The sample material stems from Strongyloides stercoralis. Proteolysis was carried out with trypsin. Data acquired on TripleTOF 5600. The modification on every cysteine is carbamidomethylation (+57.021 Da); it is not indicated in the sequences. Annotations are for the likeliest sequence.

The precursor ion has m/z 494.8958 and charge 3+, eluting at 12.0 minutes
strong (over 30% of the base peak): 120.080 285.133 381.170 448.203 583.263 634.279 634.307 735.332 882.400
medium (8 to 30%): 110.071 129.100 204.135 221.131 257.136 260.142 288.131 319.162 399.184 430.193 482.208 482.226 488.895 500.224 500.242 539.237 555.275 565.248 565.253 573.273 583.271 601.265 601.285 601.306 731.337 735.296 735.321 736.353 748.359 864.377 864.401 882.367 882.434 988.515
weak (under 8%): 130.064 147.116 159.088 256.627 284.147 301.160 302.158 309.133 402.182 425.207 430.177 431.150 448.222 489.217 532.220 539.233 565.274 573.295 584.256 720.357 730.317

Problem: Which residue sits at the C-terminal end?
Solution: K, lysine.

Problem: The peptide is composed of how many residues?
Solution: Peptide length = 12 residues.

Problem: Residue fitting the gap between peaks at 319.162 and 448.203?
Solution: The interval measures 129.041 and matches glutamate (E), residue mass 129.043.

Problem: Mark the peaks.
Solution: 204.135 (y2+), 319.162 (y3+), 448.203 (y4+), 634.279 (y5+), 735.332 (y6+), 882.400 (y7+), 285.133 (b2+), 399.184 (b3+), 500.224 (b4+), 601.265 (b5+), 430.193 (y4-H2O+), 309.133 (y5-NH3++), 864.401 (y7-H2O+), 381.170 (b3-H2O+), 482.208 (b4-H2O+), 583.263 (b5-H2O+), 584.256 (b5-NH3+), 730.317 (b6-H2O+), 257.136 (a2+), 488.895 (precursor-H2O+++), 489.217 (precursor-NH3+++), 110.071 (imm H), 120.080 (imm F)

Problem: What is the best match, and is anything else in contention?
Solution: HFNTTFTWEDGK
Match probability: 99%
Lower-ranked matches: none